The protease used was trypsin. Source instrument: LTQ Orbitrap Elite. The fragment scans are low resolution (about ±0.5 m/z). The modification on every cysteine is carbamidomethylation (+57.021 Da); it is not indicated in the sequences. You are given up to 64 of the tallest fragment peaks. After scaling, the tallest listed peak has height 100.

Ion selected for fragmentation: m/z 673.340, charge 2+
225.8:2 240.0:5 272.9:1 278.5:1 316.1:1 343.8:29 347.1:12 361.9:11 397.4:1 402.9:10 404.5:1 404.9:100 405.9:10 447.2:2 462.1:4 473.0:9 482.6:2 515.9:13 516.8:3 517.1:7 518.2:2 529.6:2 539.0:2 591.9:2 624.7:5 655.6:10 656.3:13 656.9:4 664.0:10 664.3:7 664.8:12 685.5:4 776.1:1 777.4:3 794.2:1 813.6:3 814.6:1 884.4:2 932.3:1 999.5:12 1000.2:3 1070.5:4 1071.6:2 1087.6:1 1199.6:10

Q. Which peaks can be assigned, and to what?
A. 347.1 y3, 462.1 y4, 685.5 b6, 813.6 b7, 884.4 b8, 999.5 b9, 1070.5 b10, 1199.6 b11, 664.0 p-H2O^2, 814.6 b7 isotope, 1071.6 b10 isotope

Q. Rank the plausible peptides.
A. {"ATQIRDQADAEK": "almost certain, 99%"}

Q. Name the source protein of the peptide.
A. Protein HflC (BAE27_14620, A0A1E7YJD1), residues 203 to 214.

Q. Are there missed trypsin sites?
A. Number missed: 1, directly after R5.

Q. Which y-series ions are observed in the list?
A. y3 and y4.

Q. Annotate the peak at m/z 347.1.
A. The signal at m/z 347.1 corresponds to y3, namely the last 3 residues (AEK), charge 1+.